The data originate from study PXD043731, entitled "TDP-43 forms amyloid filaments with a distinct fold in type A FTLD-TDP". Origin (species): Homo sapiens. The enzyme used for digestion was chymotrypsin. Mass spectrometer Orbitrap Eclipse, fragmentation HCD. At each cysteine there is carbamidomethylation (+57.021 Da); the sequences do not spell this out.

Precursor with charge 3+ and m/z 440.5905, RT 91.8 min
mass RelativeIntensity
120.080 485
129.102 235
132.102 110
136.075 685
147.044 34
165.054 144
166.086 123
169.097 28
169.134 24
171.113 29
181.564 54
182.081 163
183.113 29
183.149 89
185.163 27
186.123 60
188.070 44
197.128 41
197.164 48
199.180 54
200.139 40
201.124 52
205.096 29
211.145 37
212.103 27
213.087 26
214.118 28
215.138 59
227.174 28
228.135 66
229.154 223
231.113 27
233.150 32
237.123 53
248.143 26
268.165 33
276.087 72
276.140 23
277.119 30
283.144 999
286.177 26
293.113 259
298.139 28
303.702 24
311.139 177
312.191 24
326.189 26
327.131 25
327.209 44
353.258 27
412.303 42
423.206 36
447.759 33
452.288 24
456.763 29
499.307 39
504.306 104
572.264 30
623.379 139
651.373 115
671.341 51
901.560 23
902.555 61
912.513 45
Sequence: GKADAEVKLILY (likely)
Peak labels: {"182.08": "y1", "186.12": "b2", "572.26": "b6", "671.34": "b7", "912.51": "b9", "456.76": "b9(2+)", "169.10": "b2-17", "120.08": "b3-18(2+)", "447.76": "b9-18(2+)", "136.08": "Imm-Y"}